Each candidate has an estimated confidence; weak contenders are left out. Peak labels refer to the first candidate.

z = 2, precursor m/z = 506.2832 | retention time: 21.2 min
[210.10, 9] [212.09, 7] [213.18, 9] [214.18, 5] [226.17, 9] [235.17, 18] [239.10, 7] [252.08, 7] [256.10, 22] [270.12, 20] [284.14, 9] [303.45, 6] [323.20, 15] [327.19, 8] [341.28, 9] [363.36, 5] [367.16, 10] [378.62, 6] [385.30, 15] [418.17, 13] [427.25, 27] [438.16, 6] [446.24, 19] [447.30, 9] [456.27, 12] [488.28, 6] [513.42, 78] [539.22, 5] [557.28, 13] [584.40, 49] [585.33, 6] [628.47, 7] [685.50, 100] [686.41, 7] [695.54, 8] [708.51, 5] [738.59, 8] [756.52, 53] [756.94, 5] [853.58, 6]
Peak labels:
ion	m/z
b2-NH3	239.10
b2	256.10
y2	303.45
b3	327.19
y8^2	427.25
y4	513.42
y5	584.40
y5 13C	585.33
y6	685.50
y6 13C	686.41
y7-H2O	738.59
y7	756.52
y8	853.58
Proposed peptide: (+43.01)-DPATAPLRK (leaning, 75%)
Observed mass: 1010.552 Da

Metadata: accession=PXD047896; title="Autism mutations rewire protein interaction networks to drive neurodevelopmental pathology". Organism: Homo sapiens. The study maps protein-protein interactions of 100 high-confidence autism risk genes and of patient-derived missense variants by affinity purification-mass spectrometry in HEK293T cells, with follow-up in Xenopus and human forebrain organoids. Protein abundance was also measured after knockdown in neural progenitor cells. Sample conditions: method: Orbitrap Fusion Lumos, label-free. Proteolysis was carried out with trypsin. The fragments were produced by HCD. Expect fragment mass errors of up to 0.5 m/z.